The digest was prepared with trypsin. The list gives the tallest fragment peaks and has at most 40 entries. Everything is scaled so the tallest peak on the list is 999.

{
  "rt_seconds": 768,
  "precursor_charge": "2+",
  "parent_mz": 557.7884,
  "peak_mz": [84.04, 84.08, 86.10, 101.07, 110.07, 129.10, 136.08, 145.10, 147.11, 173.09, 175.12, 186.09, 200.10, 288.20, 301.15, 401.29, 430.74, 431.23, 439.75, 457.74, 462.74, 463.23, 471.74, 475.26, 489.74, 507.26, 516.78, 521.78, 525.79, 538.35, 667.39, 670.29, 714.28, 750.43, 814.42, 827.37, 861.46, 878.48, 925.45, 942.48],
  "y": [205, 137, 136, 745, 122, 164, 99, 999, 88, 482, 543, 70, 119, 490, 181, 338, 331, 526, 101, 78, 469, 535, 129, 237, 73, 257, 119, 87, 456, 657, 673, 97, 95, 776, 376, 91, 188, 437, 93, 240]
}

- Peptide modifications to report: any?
  Yes, this peptide has oxidation on M4.

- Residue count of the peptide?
  9 amino acid residues.

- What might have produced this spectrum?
  1. TAQM[Oxidation]EHILR - 99%

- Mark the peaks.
  84.04: imm(E-H2O) | 86.10: imm(L/I) | 101.07: imm(Q) | 110.07: imm(H) | 145.10: a2 | 173.09: b2 | 175.12: y1 | 200.10: int. AQ | 288.20: y2 | 301.15: b3 | 401.29: y3 | 439.75: y7-CH4SO++ | 462.74: y7-H2O++ | 463.23: y7-NH3++ | 471.74: y7++ | 475.26: y8-CH4SO++ | 507.26: y8++ | 525.79: p-CH4SO++ | 538.35: y4 | 667.39: y5 | 714.28: b6 | 750.43: y6-CH4SO | 814.42: y6 | 827.37: b7 | 878.48: y7-CH4SO | 925.45: y7-NH3 | 942.48: y7

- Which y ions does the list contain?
  y1, y2, y3, y4, y5, y6, y7 and y8.

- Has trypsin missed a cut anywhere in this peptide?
  None present.

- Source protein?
  Biotin carboxylase (SMACR_09567, A0A8S8ZG96), residues 1035 to 1043.

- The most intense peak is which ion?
  You are looking at a2 at m/z 145.10, which corresponds to the first 2 residues (TA), charge 1+, minus CO.